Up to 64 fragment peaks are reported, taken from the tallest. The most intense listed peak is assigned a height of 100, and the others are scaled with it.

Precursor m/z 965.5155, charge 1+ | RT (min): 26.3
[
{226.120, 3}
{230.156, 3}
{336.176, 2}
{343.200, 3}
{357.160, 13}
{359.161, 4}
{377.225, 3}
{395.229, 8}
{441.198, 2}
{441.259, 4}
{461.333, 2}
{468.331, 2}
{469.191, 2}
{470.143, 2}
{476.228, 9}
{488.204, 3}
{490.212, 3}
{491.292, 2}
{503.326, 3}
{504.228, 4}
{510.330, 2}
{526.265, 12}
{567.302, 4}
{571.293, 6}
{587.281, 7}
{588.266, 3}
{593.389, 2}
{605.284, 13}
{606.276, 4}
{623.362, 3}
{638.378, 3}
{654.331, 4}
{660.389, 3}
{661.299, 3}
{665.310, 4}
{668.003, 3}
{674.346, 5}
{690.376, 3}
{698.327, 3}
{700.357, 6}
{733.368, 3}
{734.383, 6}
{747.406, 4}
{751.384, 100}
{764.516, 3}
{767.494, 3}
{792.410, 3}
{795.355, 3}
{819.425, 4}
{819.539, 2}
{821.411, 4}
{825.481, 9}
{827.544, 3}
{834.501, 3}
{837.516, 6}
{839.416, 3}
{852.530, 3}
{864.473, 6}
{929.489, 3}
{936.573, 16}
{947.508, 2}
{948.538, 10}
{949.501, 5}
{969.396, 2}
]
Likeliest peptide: TLPQMFTK (prob. 0.99)
Mods: none; Monoisotopic mass: 964.5052 Da; Explained intensity: 50%; Cleavages seen: 6 of 7; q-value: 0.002; From protein: Protein transport protein Sec24A (SEC24A, O95486); Location: 601-608; Protein's organism: Homo sapiens; Residues whose order the peaks leave open: F6-T7
Fragment assignments:
226.120  int PQ
357.160  int PQM
377.225  y3-H2O
395.229  y3
504.228  int PQMF
526.265  y4
571.293  b5
605.284  int PQMFT
654.331  y5
700.357  b6-H2O
733.368  y6-H2O
751.384  y6
819.425  b7
864.473  y7
947.508  parent-H2O

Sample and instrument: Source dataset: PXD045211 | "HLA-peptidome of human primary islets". Sample species: Homo sapiens. Sample details: material: pancreatic islets; clinical group: non-diabetic donor; treatment: none (untreated); extract: HLA class I-bound peptides (W6/32 immunoprecipitation). The peptides were measured without protease digestion. Instrument for these spectra: timsTOF SCP.